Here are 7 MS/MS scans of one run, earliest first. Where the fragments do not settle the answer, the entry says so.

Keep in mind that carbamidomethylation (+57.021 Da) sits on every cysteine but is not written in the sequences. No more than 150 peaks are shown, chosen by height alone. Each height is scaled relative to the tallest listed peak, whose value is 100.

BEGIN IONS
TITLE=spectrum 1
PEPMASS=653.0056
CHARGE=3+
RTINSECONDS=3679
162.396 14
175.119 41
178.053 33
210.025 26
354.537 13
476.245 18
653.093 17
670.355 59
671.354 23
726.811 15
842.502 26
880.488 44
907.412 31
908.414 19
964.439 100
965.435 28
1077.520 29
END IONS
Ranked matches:
1. SSGKPAAAPIIGGGSTESVDR 90%
Identified fragments: {"175.12": "y1", "476.25": "y4", "670.36": "b8", "671.35": "b8 M+1", "880.49": "b10", "907.41": "y9", "908.41": "y9 M+1", "964.44": "y10", "965.44": "y10 M+1", "1077.52": "y11"}

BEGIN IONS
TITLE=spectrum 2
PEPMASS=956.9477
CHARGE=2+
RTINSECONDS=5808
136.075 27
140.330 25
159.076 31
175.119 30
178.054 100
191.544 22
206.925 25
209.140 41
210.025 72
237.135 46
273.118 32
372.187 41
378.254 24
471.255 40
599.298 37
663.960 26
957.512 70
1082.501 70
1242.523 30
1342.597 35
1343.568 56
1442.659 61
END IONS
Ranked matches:
1. VSNAVVTCPAYFN(+0.98)DAQR 70%
2. VSNAVVTCPAYFNDAQ(+0.98)R 15%
3. anything else 15%
Identified fragments (top candidate): {"136.08": "Y immonium", "175.12": "y1", "273.12": "internal SNA", "372.19": "b4", "471.26": "b5", "1082.50": "y9", "1242.52": "y10", "1343.57": "y11"}

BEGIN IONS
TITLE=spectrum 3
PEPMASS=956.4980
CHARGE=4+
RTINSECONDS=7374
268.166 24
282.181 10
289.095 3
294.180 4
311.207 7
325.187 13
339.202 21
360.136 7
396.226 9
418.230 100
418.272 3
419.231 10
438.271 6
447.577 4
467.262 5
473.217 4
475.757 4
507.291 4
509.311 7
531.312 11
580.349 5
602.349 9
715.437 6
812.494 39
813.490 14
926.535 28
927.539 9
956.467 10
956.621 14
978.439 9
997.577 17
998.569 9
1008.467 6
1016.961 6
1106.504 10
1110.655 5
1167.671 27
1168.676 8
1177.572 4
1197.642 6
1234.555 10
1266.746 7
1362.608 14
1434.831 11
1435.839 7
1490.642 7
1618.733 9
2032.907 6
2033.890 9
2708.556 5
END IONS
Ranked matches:
1. TASMLSHYSQQQQQQQSAP(+15.99)VAAPAVGLANPLAIPSSK isolated at M+2 80%
2. TASMLSHYSQQQQQQQSAPVAAP(+15.99)AVGLANPLAIPSSK isolated at M+2 5%
Identified fragments (top candidate): {"268.17": "internal PAV", "282.18": "internal PLA", "325.19": "internal NPL", "339.20": "internal VAAP", "396.23": "internal LANP", "418.23": "y4", "419.23": "y4 M+1", "438.27": "internal PAVGL", "509.31": "internal PAVGLA", "531.31": "y5", "602.35": "y6", "715.44": "y7", "812.49": "y8", "813.49": "y8 M+1", "926.54": "y9", "927.54": "y9 M+1", "978.44": "b9", "997.58": "y10", "1008.47": "b18-17^2", "1016.96": "b18^2", "1106.50": "b10", "1110.66": "y11", "1167.67": "y12", "1168.68": "y12 M+1", "1234.56": "b11", "1266.75": "y13", "1362.61": "b12", "1434.83": "y15", "1435.84": "y15 M+1", "1618.73": "b14", "2032.91": "b18"}

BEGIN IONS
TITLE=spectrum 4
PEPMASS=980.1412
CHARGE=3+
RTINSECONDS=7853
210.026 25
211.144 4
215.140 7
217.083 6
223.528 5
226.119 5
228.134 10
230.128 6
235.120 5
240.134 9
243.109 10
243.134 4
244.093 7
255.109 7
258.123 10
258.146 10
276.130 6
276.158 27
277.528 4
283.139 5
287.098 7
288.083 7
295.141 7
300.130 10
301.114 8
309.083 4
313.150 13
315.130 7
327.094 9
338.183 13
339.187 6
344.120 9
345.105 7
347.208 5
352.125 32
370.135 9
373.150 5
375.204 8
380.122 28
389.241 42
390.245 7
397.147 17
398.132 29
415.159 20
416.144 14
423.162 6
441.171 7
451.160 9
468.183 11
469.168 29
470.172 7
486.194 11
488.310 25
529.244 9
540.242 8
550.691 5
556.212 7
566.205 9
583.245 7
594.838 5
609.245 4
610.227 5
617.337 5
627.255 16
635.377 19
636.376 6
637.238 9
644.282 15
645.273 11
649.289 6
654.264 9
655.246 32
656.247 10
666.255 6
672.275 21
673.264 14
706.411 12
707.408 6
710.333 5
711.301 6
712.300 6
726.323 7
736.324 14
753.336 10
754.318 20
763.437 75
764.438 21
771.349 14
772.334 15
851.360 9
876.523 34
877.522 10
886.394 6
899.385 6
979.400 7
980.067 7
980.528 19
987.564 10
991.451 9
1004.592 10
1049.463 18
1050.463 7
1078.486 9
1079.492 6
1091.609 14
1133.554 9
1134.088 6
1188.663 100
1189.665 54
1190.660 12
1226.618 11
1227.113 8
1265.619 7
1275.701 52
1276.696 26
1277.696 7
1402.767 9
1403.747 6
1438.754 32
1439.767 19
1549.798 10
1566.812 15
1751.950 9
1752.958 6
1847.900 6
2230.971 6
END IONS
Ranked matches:
1. AGNGDAWVQDGN(+0.98)GKQYSPSQIGAFVLEK isolated at M+1 85%
2. anything else 15%
Identified fragments: {"215.14": "internal LE-28", "228.13": "internal VQ", "230.13": "internal AW-28", "243.11": "b3", "243.13": "internal LE", "244.09": "internal QD", "258.12": "internal AW", "258.15": "y2-18", "276.16": "y2", "287.10": "internal NGD", "288.08": "internal DGN(+0.98)", "295.14": "internal PSQ-18", "300.13": "b4", "301.11": "internal QDG", "313.15": "internal PSQ", "344.12": "internal GNGD", "345.11": "internal DGN(+0.98)G", "373.15": "internal DAW", "375.20": "internal GAFV", "389.24": "y3", "390.25": "y3 M+1", "397.15": "b5-18", "398.13": "b5-17", "415.16": "b5", "416.14": "internal QDGN(+0.98)", "468.18": "b6-18", "469.17": "b6-17", "470.17": "b6-17 M+1", "486.19": "b6", "488.31": "y4", "529.24": "internal WVQD", "594.84": "y11^2", "635.38": "y5", "636.38": "y5 M+1", "644.28": "a7", "654.26": "b7-18", "655.25": "b7-17", "656.25": "b7-17 M+1", "672.28": "b7", "706.41": "y6", "707.41": "y6 M+1", "753.34": "b8-18", "754.32": "b8-17", "763.44": "y7", "764.44": "y7 M+1", "771.35": "b8", "876.52": "y8", "877.52": "y8 M+1", "899.39": "b9", "987.56": "y9-17", "1004.59": "y9", "1091.61": "y10", "1133.55": "y21^2", "1188.66": "y11", "1189.67": "y11 M+1", "1190.66": "y11 M+2", "1226.62": "y22^2", "1227.11": "y22^2 M+1", "1275.70": "y12", "1276.70": "y12 M+1", "1277.70": "y12 M+2", "1438.75": "y13", "1439.77": "y13 M+1", "1549.80": "y14-17", "1566.81": "y14", "1751.95": "y16", "1752.96": "y16 M+1"}

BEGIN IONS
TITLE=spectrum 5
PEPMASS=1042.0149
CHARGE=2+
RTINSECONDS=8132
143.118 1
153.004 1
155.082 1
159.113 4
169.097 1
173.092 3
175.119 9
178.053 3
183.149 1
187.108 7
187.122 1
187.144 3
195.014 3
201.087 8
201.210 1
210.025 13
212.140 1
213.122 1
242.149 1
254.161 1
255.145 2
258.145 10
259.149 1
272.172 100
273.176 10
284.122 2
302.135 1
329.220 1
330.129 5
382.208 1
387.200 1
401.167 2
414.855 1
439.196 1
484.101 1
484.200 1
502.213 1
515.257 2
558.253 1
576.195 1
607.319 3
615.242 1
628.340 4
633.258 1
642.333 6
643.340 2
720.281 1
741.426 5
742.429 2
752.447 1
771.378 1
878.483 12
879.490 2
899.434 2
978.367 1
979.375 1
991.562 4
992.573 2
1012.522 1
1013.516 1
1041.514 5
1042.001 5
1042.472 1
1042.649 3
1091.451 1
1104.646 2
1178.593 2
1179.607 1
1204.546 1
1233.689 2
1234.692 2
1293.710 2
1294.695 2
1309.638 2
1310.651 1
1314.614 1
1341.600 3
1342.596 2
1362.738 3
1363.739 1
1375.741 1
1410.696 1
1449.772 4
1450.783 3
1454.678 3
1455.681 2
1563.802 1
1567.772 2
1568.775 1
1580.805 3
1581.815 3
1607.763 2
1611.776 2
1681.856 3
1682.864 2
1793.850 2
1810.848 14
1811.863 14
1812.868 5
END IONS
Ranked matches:
1. AEEATMSEELLHLLQDPR isolated at M+1 99%
Identified fragments: {"173.09": "a2", "175.12": "y1", "201.09": "b2", "242.15": "internal LQ", "254.16": "y2-18", "255.15": "y2-17", "272.17": "y2", "273.18": "y2 M+1", "302.14": "a3", "330.13": "b3", "387.20": "y3", "401.17": "b4", "484.20": "b5-18", "502.21": "b5", "515.26": "y4", "615.24": "b6-18", "628.34": "y5", "633.26": "b6", "720.28": "b7", "741.43": "y6", "742.43": "y6 M+1", "878.48": "y7", "879.49": "y7 M+1", "978.37": "b9", "979.38": "b9 M+1", "991.56": "y8", "992.57": "y8 M+1", "1041.51": "p^2", "1091.45": "b10", "1104.65": "y9", "1204.55": "b11", "1233.69": "y10", "1234.69": "y10 M+1", "1341.60": "b12", "1342.60": "b12 M+1", "1362.74": "y11", "1363.74": "y11 M+1", "1449.77": "y12", "1450.78": "y12 M+1", "1454.68": "b13", "1455.68": "b13 M+1", "1567.77": "b14", "1568.78": "b14 M+1", "1580.81": "y13", "1581.82": "y13 M+1", "1681.86": "y14", "1682.86": "y14 M+1", "1810.85": "b16", "1811.86": "b16 M+1", "1812.87": "b16 M+2"}

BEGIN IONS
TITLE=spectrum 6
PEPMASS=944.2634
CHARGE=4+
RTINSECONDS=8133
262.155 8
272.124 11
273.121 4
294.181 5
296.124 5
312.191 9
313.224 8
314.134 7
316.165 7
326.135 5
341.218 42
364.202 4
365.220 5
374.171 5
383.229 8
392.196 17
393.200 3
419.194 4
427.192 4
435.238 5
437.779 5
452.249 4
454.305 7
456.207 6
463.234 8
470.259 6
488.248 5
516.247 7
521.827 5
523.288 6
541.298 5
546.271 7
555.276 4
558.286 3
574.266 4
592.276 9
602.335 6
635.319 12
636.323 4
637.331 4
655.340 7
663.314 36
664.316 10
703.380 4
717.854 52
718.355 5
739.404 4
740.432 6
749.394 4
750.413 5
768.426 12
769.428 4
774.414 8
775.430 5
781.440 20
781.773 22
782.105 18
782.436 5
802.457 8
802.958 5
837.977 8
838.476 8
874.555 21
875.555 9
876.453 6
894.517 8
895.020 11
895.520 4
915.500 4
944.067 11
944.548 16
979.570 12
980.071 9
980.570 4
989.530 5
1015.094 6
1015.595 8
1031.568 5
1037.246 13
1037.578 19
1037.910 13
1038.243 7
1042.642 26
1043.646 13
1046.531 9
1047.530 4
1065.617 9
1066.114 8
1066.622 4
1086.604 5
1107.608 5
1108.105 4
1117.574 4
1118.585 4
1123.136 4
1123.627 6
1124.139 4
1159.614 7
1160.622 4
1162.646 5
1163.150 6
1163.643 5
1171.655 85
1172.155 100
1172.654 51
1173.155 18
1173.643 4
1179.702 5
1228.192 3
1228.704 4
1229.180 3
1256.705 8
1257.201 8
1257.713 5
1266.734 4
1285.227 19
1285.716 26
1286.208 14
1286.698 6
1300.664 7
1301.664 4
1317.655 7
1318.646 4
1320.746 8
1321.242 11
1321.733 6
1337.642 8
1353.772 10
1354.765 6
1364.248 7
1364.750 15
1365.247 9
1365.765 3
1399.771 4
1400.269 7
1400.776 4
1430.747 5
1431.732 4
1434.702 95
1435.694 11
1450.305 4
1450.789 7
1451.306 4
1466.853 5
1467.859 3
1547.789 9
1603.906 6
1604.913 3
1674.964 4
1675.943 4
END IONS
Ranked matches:
1. AEAPFFPLTASAGGLPDTAAVLAHLSSHPAPYVVLRK isolated at M+2 99%
Identified fragments: {"272.12": "b3", "273.12": "internal SAGG", "294.18": "internal PLT-18", "296.12": "internal PDT-18", "312.19": "internal PLT", "314.13": "internal PDT", "316.17": "internal APF", "383.23": "internal PLTA", "392.20": "internal PFF", "393.20": "internal PFF M+1", "437.78": "y7^2", "456.21": "internal PDTAA", "463.23": "internal APFF", "470.26": "internal PLTAS", "488.25": "a5", "516.25": "b5", "521.83": "y9^2", "541.30": "internal PLTASA", "555.28": "internal PDTAAV", "602.34": "internal PFFPL", "635.32": "a6", "636.32": "a6 M+1", "637.33": "a6 M+2", "663.31": "b6", "664.32": "b6 M+1", "703.38": "internal PFFPLT", "781.44": "y22^3", "781.77": "y22^3 M+1", "782.11": "y22^3 M+2", "782.44": "y22^3 M+3", "802.46": "y14^2", "802.96": "y14^2 M+1", "837.98": "y15^2", "838.48": "y15^2 M+1", "874.56": "y7", "875.56": "y7 M+1", "894.52": "y16^2", "895.02": "y16^2 M+1", "895.52": "y16^2 M+2", "979.57": "y18^2", "980.07": "y18^2 M+1", "980.57": "y18^2 M+2", "1015.09": "y19^2", "1015.60": "y19^2 M+1", "1037.25": "y31^3", "1037.58": "y31^3 M+1", "1037.91": "y31^3 M+2", "1038.24": "y31^3 M+3", "1042.64": "y9", "1043.65": "y9 M+1", "1065.62": "y20^2", "1066.11": "y20^2 M+1", "1066.62": "y20^2 M+2", "1123.14": "y21^2", "1162.65": "y22-18^2", "1163.15": "y22-18^2 M+1", "1163.64": "y22-18^2 M+2", "1171.66": "y22^2", "1172.16": "y22^2 M+1", "1172.65": "y22^2 M+2", "1173.16": "y22^2 M+3", "1179.70": "y10", "1228.19": "y23^2", "1228.70": "y23^2 M+1", "1256.71": "y24^2", "1257.20": "y24^2 M+1", "1257.71": "y24^2 M+2", "1266.73": "y11", "1285.23": "y25^2", "1317.66": "b14", "1320.75": "y26^2", "1321.24": "y26^2 M+1", "1321.73": "y26^2 M+2", "1353.77": "y12", "1354.77": "y12 M+1", "1364.25": "y27^2", "1364.75": "y27^2 M+1", "1365.25": "y27^2 M+2", "1399.77": "y28^2", "1400.27": "y28^2 M+1", "1400.78": "y28^2 M+2", "1430.75": "b15", "1450.31": "y29^2", "1466.85": "y13", "1467.86": "y13 M+1", "1603.91": "y14", "1604.91": "y14 M+1", "1674.96": "y15"}

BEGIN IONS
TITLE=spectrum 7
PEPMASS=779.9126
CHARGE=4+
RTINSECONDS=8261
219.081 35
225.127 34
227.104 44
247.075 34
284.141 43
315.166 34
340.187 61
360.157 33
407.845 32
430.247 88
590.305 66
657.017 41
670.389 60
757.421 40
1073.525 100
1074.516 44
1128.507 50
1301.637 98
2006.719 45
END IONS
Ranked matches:
1. ARLESLSSGGDIDPELVAAFNAALKGPFGGR isolated at M+1 60%
2. anything else 40%
Identified fragments: {"340.19": "internal PEL", "430.25": "internal KGPF", "590.31": "y6", "670.39": "b6", "757.42": "b7", "1073.53": "b11", "1301.64": "b13"}

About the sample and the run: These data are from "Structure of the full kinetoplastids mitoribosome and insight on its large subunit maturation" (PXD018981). Species in the dataset: Leishmania tarentolae and Trypanosoma cruzi cruzi. Protease for the digest: trypsin. Peptides were fragmented with HCD and the spectra were recorded on Q Exactive.